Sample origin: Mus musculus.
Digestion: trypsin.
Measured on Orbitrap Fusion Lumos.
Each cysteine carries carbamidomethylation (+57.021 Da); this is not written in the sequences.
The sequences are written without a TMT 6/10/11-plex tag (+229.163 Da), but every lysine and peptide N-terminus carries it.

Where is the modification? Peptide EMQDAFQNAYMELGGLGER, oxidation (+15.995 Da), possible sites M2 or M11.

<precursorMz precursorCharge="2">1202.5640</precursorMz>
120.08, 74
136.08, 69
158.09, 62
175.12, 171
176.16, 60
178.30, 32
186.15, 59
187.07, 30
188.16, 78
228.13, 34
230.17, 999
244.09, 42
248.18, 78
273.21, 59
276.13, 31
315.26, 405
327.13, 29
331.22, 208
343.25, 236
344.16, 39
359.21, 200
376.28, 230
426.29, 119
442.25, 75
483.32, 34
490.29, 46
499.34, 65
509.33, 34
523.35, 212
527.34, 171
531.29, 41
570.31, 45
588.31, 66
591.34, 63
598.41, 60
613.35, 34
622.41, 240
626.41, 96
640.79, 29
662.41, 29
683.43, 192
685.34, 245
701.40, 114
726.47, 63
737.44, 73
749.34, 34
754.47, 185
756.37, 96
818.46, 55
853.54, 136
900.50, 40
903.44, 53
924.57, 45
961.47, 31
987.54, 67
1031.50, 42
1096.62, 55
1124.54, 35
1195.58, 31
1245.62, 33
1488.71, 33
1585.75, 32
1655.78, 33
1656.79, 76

EM[+15.9949]QDAFQNAYMELGGLGER, modified at M2. On the basis of b4 at 749.34, y10 at 1124.54 and y15 at 1655.78, the site that fits is M2, not M11.

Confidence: 99%
Peak assignments:
* 120.08 = Imm-F
* 136.08 = Imm-Y
* 158.09 = y1-17
* 175.12 = y1
* 230.17 = intact tag
* 331.22 = a1
* 344.16 = y3-17
* 359.21 = b1
* 442.25 = b2-64
* 531.29 = y5
* 570.31 = b3-64
* 588.31 = y6
* 685.34 = b4-64
* 701.40 = y7
* 749.34 = b4
* 756.37 = b5-64
* 903.44 = b6-64
* 961.47 = y9
* 1031.50 = b7-64
* 1124.54 = y10
* 1195.58 = y11
* 1655.78 = y15